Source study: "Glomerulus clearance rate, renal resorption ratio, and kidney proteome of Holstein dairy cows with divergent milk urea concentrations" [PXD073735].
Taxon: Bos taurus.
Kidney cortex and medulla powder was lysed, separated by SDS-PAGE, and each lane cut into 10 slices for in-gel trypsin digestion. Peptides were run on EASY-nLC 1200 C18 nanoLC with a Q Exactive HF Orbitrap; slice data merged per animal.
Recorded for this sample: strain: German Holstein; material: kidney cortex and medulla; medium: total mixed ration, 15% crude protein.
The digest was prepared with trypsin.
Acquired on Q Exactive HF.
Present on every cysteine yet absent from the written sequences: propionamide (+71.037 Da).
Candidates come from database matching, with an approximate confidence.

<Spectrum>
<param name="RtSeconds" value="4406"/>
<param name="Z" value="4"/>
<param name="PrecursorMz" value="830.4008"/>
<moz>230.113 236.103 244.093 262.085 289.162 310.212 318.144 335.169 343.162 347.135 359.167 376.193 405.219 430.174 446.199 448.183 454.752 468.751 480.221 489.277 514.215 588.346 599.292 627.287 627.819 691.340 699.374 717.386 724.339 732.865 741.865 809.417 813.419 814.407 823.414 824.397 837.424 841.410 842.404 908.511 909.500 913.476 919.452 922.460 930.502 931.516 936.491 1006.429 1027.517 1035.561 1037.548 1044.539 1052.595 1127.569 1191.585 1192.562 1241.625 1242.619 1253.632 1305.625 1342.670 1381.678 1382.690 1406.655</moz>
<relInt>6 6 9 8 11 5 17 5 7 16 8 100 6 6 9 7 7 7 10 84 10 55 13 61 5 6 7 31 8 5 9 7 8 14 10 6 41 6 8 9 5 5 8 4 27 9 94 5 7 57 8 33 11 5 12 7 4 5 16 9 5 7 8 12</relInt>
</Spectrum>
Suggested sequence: LNDHFPLVVW(diox)QTGSGTQTNM(ox)NVNEVISNR (strong)
Chemical formula: C141H220N42O49S
Theoretical neutral mass: 3317.5735 Da
Share of listed intensity explained: 86%
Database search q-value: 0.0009
From protein: Fumarate hydratase, mitochondrial (FH, Q148D3)
Position in protein: 132-160
Peak assignments: int(QT) at 230.11, int(NE) at 244.09, int(NM(ox)) at 262.09, y2 at 289.16, int(PLV) at 310.21, int(VW(diox)) at 318.14, b3 at 343.16, int(W(diox)Q) at 347.14, y3-NH3 at 359.17, y3 at 376.19, int(W(diox)QT-H2O) at 430.17, int(W(diox)QT) at 448.18, b8^2 at 468.75, b4 at 480.22, y4 at 489.28, y5 at 588.35, a5 at 599.29, b5 at 627.29, b11^2 at 691.34, y6-H2O at 699.37, y6 at 717.39, b6 at 724.34, b12-H2O^2 at 732.87, b12^2 at 741.87, y7-H2O at 813.42, y7-NH3 at 814.41, b7 at 837.42, b15^2 at 842.40, y8-NH3 at 913.48, b8-NH3 at 919.45, y8 at 930.50, b8 at 936.49, y9-NH3 at 1027.52, b9 at 1035.56, y9 at 1044.54, y10 at 1191.59, y11-CH4SO at 1241.63, y11-CH4SO+i at 1242.62, b10 at 1253.63, y11 at 1305.63, y12-CH4SO at 1342.67, b11 at 1381.68, b11+i at 1382.69, y12 at 1406.66